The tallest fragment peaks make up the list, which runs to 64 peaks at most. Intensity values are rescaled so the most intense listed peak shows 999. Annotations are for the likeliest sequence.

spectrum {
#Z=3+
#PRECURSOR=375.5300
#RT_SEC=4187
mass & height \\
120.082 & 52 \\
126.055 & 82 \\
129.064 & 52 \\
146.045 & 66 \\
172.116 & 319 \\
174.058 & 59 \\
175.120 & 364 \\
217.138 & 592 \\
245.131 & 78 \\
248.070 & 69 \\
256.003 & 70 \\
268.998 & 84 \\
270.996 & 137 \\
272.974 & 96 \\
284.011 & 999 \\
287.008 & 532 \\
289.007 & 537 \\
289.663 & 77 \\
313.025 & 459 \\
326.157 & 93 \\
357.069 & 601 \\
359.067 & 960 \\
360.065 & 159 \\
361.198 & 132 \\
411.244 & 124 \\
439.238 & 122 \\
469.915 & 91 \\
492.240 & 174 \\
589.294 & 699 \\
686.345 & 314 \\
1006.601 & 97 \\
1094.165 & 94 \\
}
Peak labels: y1 175.120 | y2 361.198 | y3 492.240 | y4 589.294 | y5 686.345 | b2 245.131 | b4 439.238 | a2 217.138 | a4 411.244 | int(PPM) 326.157
First choice: MLPPPPMWR
Assignment confidence: near certain
Mods: none
Formula: C53H81N13O10S2
Calculated monoisotopic mass: 1123.5671 Da
Precursor error: +1.0 ppm
Matched intensity: 32%
Backbone bonds with an ion: 6 of 8
Protein: RNA-binding protein with serine-rich domain 1 (RNPS1, Q15287)
Protein positions: 256-264
Protein's organism: Homo sapiens
Neutral mass: 1123.568 Da
Order not fixed by the main ion series: M1-L2

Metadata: The sample analysed here came from Homo sapiens. The proteins had been digested by trypsin. Fragmentation used: HCD.